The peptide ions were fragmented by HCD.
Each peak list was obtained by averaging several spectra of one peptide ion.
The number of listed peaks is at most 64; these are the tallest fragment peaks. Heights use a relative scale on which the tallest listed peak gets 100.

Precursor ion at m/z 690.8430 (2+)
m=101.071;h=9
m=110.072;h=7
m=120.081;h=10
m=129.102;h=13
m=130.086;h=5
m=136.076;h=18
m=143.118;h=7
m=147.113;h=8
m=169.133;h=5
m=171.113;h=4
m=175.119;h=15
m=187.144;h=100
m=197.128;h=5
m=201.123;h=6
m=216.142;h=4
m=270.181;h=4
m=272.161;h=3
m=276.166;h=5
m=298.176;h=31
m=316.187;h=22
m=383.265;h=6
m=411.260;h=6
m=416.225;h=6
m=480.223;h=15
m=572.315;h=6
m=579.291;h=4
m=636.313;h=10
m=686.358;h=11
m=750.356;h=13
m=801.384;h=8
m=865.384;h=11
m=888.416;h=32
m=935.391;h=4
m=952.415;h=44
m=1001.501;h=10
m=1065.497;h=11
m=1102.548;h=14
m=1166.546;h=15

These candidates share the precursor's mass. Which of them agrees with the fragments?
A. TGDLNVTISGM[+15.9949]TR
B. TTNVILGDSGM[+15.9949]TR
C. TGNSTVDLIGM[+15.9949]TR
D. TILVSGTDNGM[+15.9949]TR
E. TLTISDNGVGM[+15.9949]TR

Answer: E
Matching the b and y ions to the spectrum gives 3 for A, 4 for B, 3 for C, 4 for D and 11 for E.

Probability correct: 0.99
Identified fragments: 175.119 y1, 187.144 a2, 197.128 b2-H2O, 201.123 internal IS, 276.166 y2, 298.176 b3-H2O, 316.187 b3, 411.260 b4-H2O, 416.225 y4-CH4SO, 480.223 y4, 572.315 y6-CH4SO, 579.291 y5, 636.313 y6, 686.358 y7-CH4SO, 750.356 y7, 801.384 y8-CH4SO, 865.384 y8, 888.416 y9-CH4SO, 935.391 y9-NH3, 952.415 y9, 1001.501 y10-CH4SO, 1065.497 y10, 1102.548 y11-CH4SO, 1166.546 y11